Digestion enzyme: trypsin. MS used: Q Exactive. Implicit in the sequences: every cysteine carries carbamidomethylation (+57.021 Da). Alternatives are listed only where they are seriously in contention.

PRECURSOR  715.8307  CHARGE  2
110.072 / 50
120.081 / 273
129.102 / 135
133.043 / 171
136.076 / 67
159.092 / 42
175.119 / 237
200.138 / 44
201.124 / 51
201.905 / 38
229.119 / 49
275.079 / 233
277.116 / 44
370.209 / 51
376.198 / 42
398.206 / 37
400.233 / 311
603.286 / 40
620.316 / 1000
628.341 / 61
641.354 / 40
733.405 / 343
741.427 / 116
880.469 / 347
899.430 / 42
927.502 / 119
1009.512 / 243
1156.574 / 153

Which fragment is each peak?
- 175.119: y1
- 376.198: y4
- 620.316: y6
- 733.405: y7
- 880.469: y8
- 1009.512: y9
- 1156.574: y10
- 275.079: b3
- 603.286: y6-NH3
- 120.081: imm(F)
- 133.043: imm(C(cam))

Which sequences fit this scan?
GGCFEFLPFGSGR
Estimated confidence: 99%

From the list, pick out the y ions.
y1, y4, y6, y7, y8, y9 and y10.

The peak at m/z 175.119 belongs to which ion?
At m/z 175.119 the ion is y1, which denotes the last residue (R), charge 1+.

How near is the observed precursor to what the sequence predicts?
Expected m/z 715.8297; deviation +1.4 ppm.